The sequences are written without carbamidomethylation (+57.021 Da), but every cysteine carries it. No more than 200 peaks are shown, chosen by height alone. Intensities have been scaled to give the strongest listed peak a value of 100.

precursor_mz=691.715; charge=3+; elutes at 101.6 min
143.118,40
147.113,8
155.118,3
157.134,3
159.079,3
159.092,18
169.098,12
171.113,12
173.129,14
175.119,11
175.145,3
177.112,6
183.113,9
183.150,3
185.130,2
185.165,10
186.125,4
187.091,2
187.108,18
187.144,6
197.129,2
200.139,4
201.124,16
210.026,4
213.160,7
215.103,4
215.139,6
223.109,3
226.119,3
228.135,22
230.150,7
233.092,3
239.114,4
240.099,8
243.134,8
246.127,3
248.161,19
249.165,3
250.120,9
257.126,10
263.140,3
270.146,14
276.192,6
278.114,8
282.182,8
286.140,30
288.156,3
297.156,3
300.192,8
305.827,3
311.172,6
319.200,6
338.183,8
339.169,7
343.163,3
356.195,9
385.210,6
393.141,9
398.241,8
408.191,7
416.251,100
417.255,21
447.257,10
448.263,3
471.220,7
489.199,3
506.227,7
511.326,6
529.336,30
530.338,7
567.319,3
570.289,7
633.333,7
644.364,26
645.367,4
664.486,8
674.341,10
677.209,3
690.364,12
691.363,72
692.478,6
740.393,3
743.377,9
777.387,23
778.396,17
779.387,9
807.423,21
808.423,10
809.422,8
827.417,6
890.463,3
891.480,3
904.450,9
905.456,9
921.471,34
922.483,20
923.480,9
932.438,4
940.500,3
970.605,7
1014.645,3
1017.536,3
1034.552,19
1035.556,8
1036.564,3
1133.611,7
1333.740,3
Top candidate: GIDVQQVSLVINYDLPATK, probability 99%
Chemical formula: C93H153N23O30
Matched intensity: 63%
Bond coverage: 15 of 18
Species: Toxoplasma gondii
Measured neutral mass: 2072.123 Da
Residues whose order the peaks leave open: G1-I2, Q5-V7
Fragment ions: 147.11 (y1+ +K); 248.16 (y2+ +T); 319.20 (y3+ +A); 416.25 (y4+ +P); 529.34 (y5+ +L); 644.36 (y6+ +D); 807.42 (y7+ +Y); 921.47 (y8+ +N); 1034.55 (y9+ +I); 1133.61 (y10+ +V); 567.32 (y10++); 1333.74 (y12+ +SL); 171.11 (b2+ +GI); 286.14 (b3+ +D); 385.21 (b4+ +V); 740.39 (b7+ +QQV); 827.42 (b8+ +S); 940.50 (b9+ +L); 230.15 (y2-H2O+); 398.24 (y4-H2O+); 511.33 (y5-H2O+); 904.45 (y8-NH3+); 1017.54 (y9-NH3+); 143.12 (a2+); 169.10 (int(PA)); 173.13 (int(SL-CO)); 183.11 (int(SL-H2O)); 185.17 (int(LV-CO)); 187.11 (int(VS)); 200.14 (int(VQ-CO)); 201.12 (int(SL)); 213.16 (int(LV)); 215.10 (int(DV)); 228.14 (int(VQ)); 250.12 (int(NY-CO)); 257.13 (int(QQ)); 270.15 (int(PAT)); 278.11 (int(NY)); 282.18 (int(LPA)); 300.19 (int(VSL)); 343.16 (int(DVQ)); 356.20 (int(VQQ)); 393.14 (int(NYD)); 471.22 (int(DVQQ)); 506.23 (int(INYD)); 249.17 (y2+ isotope); 417.26 (y4+ isotope); 530.34 (y5+ isotope); 645.37 (y6+ isotope); 808.42 (y7+ isotope); 809.42 (y7+ 2nd isotope); 905.46 (y8-NH3+ isotope); 1035.56 (y9+ isotope); 1036.56 (y9+ 2nd isotope)

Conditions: The analysed material came from Toxoplasma gondii RH. Tachyzoites grown in HFF with 160 µM biotin for 18 h, lysed in RIPA; streptavidin magnetic bead capture, stringent washes, on-bead trypsin digestion; nanoLC-MS/MS on CSH C18 (2 h gradient), Q Exactive HF. The sample: strain: RH; material: tachyzoites (purified from human foreskin fibroblasts); treatment: biotin 160 µM; time: 18 h; medium: D10 medium on human foreskin fibroblasts; extract: streptavidin pull-down of biotinylated proteins, on-bead trypsin digest. The digest was prepared with trypsin.